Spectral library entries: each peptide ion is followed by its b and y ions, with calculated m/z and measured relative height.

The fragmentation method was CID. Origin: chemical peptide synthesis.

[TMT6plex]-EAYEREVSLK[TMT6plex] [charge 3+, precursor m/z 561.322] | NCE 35
359.21 18 b1+
376.28 53 y1+
430.25 14 b2+
439.73 37 b5++
480.81 65 y6++
489.36 35 y2+
504.25 29 b6++
545.33 8 y7++
553.79 4 b7++
576.39 75 y3+
593.31 31 b3+
597.30 16 b8++
626.86 12 y8++
653.85 18 b9++
662.38 100 y9++
675.46 39 y4+
722.36 51 b4+
804.50 31 y5+
1089.65 2 y7+

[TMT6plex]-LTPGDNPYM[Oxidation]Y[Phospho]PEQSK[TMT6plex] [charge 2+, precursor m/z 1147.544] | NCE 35
343.25 6 b1+
376.28 6 y1+
444.30 23 b2+
463.31 5 y2+
541.35 1 b3+
591.37 8 y3+
598.38 3 b4+
713.40 100 b5+
720.41 1 y4+
734.33 1 y9++
791.35 1 y10++
817.46 26 y5+
827.45 25 b6+
877.37 4 y12++
924.50 1 b7+
925.90 10 y13++
976.42 11 y14++
1060.49 10 y6+
1087.56 8 b8+
1207.53 5 y7+
1234.60 4 b9+
1370.59 16 y8+
1467.64 20 y9+
1477.63 7 b10+
1581.69 43 y10+
1696.71 2 y11+
1703.72 4 b12+
1753.73 6 y12+
1831.78 2 b13+
1850.79 19 y13+
1951.83 3 y14+

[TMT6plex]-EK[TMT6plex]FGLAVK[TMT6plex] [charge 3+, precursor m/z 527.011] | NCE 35
330.24 1 y4++
359.21 37 b1+
376.28 42 y1+
432.28 27 y6++
460.78 49 b4++
475.34 46 y2+
517.33 60 b5++
546.38 50 y3+
552.84 100 b6++
602.38 49 b7++
610.91 64 y7++
659.47 14 y4+
716.49 24 y5+
863.56 11 y6+
920.56 2 b4+
1033.64 3 b5+
1104.68 5 b6+
1203.75 4 b7+

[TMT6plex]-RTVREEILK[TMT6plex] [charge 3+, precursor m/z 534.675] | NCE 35
188.64 4 y1++
244.16 2 b2++
245.18 6 y2++
293.70 2 b3++
301.73 4 y3++
366.25 4 y4++
371.75 88 b4++
376.28 100 y1+
386.27 16 b1+
430.77 6 y5++
436.27 49 b5++
487.32 33 b2+
489.36 78 y2+
500.79 69 b6++
508.82 18 y6++
557.33 27 b7++
558.35 27 y7++
586.39 12 b3+
602.44 94 y3+
608.88 75 y8++
613.87 45 b8++
731.49 37 y4+
742.49 4 b4+
860.53 31 y5+

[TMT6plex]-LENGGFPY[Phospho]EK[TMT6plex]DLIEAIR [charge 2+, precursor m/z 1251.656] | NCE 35
359.24 3 y3+
472.30 18 b2+
488.28 9 y4+
586.34 16 b3+
601.37 24 y5+
643.36 16 b4+
700.38 23 b5+
714.45 100 y6+
828.43 4 y11++
829.48 20 y7+
837.42 3 b10++
847.45 86 b6+
894.93 5 b11++
901.97 4 y12++
930.48 3 y13++
944.50 4 b7+
951.48 7 b12++
958.99 16 y14++
1008.02 9 b13++
1016.01 12 y15++
1072.54 8 b14++
1080.53 7 y16++
1108.06 14 b15++
1164.60 26 b16++
1186.74 35 y8+
1187.53 48 b8+
1315.78 8 y9+
1316.58 25 b9+
1558.81 20 y10+
1655.86 69 y11+
1673.83 7 b10+
1788.86 65 b11+
1802.93 9 y12+
1859.95 6 y13+
1901.95 9 b12+
1916.97 12 y14+

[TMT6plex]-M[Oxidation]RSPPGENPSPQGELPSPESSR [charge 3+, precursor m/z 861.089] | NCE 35
349.18 9 y3+
501.25 9 y9++
557.78 9 b8++
575.28 18 y5+
734.36 9 y14++
759.36 100 y7+
872.45 27 y8+
911.95 45 b15++
981.46 27 y19++
1058.51 27 y10+
1114.55 18 b8+
1283.62 64 y12+
1298.64 18 b10+
1467.71 9 y14+

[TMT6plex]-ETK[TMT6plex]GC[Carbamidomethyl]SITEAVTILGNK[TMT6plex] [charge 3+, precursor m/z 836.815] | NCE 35
330.72 1 y4++
359.21 2 b1+
376.28 20 y1+
409.26 1 b3++
487.32 1 y7++
490.32 17 y2+
517.79 2 b5++
547.34 100 y3+
561.30 7 b6++
587.36 4 y9++
617.85 13 b7++
660.42 70 y4+
668.37 10 b8++
694.42 2 y11++
732.89 38 b9++
737.94 2 y12++
768.41 53 b10++
773.51 22 y5+
817.52 54 b3+
846.46 15 y14++
868.47 41 b12++
874.56 39 y6+
925.01 30 b13++
973.62 12 y7+
981.55 66 b14++
1010.06 37 b15++
1025.09 1 y15++
1034.57 1 b5+
1044.66 11 y8+
1067.08 11 b16++
1075.62 6 y16++
1121.60 2 b6+
1173.70 2 y9+
1234.69 2 b7+
1274.75 4 y10+
1335.73 2 b8+
1535.81 1 b10+
1634.90 2 y13+

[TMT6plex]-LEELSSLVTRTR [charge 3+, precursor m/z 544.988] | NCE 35
175.12 8 y1+
267.16 2 y4++
276.17 7 y2+
316.70 6 y5++
343.25 8 b1+
373.24 6 y6++
416.75 13 y7++
432.27 4 y3+
460.27 8 y8++
472.30 23 b2+
516.81 100 y9++
533.32 23 y4+
581.33 14 y10++
601.34 69 b3+
632.38 16 y5+
645.85 22 y11++
679.40 14 b10++
714.42 24 b4+
729.92 36 b11++
745.47 4 y6+
801.46 11 b5+
832.50 2 y7+
888.49 19 b6+
919.53 2 y8+
1001.57 7 b7+
1100.64 2 b8+

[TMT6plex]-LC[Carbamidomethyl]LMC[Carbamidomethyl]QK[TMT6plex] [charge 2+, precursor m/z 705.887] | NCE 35
343.25 27 b1+
376.28 31 y1+
503.28 35 b2+
504.33 20 y2+
534.76 2 y6++
616.37 38 b3+
664.36 48 y3+
747.41 35 b4+
795.41 55 y4+
907.44 16 b5+
908.49 41 y5+
1035.50 20 b6+
1068.52 100 y6+

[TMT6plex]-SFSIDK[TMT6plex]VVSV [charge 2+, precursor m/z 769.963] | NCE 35
317.20 4 b1+
464.27 4 b2+
551.30 6 b3+
568.84 27 b6++
618.37 67 b7++
664.39 5 b4+
667.91 100 b8++
711.42 41 b9++
760.51 34 y5+
779.41 35 b5+
875.54 6 y6+
988.62 3 y7+
1075.66 6 y8+
1222.72 4 y9+

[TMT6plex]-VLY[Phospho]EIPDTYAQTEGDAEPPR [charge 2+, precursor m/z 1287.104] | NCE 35
369.22 11 y3+
442.32 7 b2+
498.27 4 y4+
550.25 2 y10++
569.30 34 y5+
585.77 4 y11++
684.33 2 y6+
685.35 18 b3+
717.83 3 y13++
741.35 14 y7+
775.34 2 y14++
814.39 53 b4+
823.87 3 y15++
870.40 15 y8+
880.41 3 y16++
927.48 100 b5+
944.93 3 y17++
971.44 20 y9+
1024.53 14 b6+
1066.45 4 y18++
1099.50 14 y10+
1122.99 7 y19++
1139.56 70 b7+
1170.54 24 y11+
1240.61 15 b8+
1333.60 7 y12+
1403.67 9 b9+
1434.65 58 y13+
1474.71 9 b10+
1549.68 8 y14+
1602.77 9 b11+
1646.73 93 y15+
1703.81 2 b12+
1759.81 20 y16+
1832.86 5 b13+
1888.86 6 y17+
1889.88 6 b14+

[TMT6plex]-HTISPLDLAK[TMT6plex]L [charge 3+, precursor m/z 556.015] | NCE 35
439.77 17 b6++
489.36 52 y2+
497.28 100 b7++
499.83 31 y7++
543.34 14 y8++
560.40 7 y3+
581.36 10 b3+
589.34 65 b9++
668.39 14 b4+
673.48 7 y4+
767.97 3 b10++
788.51 7 y5+

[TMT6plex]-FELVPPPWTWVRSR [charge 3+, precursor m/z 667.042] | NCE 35
262.15 1 y2+
352.20 2 y5++
377.24 7 b1+
402.73 2 y6++
418.25 2 y3+
506.28 20 b2+
517.32 4 y4+
544.29 5 y8++
592.82 12 y9++
619.37 45 b3+
641.35 65 y10++
690.88 11 y11++
703.40 5 y5+
718.43 100 b4+
747.42 20 y12++
804.45 8 y6+
811.94 18 y13++
815.49 2 b5+
869.49 6 b12++
912.54 3 b6+
913.00 14 b13++
990.53 4 y7+
1087.58 9 y8+
1184.63 5 y9+
1281.69 4 y10+